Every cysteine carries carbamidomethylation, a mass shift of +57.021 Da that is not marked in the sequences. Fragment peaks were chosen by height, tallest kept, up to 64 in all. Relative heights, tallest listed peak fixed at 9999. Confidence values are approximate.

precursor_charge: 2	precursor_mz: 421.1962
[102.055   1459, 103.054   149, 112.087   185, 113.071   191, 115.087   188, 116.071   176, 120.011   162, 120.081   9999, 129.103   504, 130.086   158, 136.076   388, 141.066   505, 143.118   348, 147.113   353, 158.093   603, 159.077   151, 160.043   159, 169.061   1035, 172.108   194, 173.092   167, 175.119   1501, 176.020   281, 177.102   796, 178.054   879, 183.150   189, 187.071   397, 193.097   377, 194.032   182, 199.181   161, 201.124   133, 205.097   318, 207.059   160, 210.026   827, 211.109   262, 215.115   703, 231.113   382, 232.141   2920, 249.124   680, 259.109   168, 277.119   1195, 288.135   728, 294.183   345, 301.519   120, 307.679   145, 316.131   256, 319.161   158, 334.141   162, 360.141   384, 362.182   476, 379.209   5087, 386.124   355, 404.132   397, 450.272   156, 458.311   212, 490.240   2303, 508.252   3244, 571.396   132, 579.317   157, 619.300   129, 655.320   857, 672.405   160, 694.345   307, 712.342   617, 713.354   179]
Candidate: EGFEFGR
Chance of being right: 99%
Next best: none
PTMs: none
Chemical formula: C38H52N10O12
Calculated monoisotopic mass: 840.3766 Da
Intensity explained: 76%
Backbone bonds with an ion: 6 of 6
Assigned peaks: 102.055: a1, 112.087: R-NH3 immonium, 120.081: F immonium, 158.093: y1-NH3, 159.077: a2, 169.061: b2-H2O, 175.119: y1, 177.102: int. GF-CO, 187.071: b2, 205.097: int. GF, 215.115: y2-NH3, 232.141: y2, 249.124: int. FE-CO, 259.109: int. FE-H2O, 277.119: int. FE, 316.131: b3-H2O, 319.161: y5-H2O++, 334.141: b3, 362.182: y3-NH3, 379.209: y3, 490.240: y4-H2O, 508.252: y4, 655.320: y5, 712.342: y6

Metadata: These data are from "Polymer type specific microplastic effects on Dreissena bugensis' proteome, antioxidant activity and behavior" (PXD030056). This sample is of Dreissena rostriformis bugensis origin. The sample: material: digestive gland. The protein sample was treated with trypsin for digestion. MS used: Q Exactive HF-X.